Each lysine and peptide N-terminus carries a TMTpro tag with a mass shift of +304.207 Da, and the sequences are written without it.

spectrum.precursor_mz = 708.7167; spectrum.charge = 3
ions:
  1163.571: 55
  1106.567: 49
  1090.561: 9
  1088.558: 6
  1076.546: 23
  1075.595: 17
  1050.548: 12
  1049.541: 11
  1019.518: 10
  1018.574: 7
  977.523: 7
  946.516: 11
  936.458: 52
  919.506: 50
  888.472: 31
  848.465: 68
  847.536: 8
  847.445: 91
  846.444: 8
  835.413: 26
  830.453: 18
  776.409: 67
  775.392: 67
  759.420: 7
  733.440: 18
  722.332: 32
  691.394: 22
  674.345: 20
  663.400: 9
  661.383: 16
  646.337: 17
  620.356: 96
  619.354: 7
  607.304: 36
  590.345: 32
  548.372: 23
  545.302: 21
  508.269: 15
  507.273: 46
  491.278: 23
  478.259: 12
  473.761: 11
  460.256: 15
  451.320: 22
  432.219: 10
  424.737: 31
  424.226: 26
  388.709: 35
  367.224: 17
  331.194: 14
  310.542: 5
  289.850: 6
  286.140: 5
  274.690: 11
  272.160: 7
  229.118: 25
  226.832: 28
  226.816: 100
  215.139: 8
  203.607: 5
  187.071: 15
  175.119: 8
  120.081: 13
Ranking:
1) SDILN(+0.98)AVGITLDETTTR [99%]
Precursor mass error: +0.0 ppm
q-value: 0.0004
Stretches of unproven order: S1-D2
Peaks accounted for: 175.119 -> y1, 478.259 -> y4, 607.304 -> y5, 722.332 -> y6, 835.413 -> y7, 936.458 -> y8, 1049.541 -> y9, 1106.567 -> y10, 507.273 -> b2, 620.356 -> b3, 733.440 -> b4, 848.465 -> b5, 919.506 -> b6, 1018.574 -> b7, 1075.595 -> b8, 460.256 -> y4-H2O, 1088.558 -> y10-H2O, 830.453 -> b5-H2O, 272.160 -> int. GIT, 286.140 -> int. N(+0.98)AV, 1050.548 -> y9 isotope

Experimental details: Proteins were cut into peptides with trypsin. Data acquired on Orbitrap Fusion Lumos.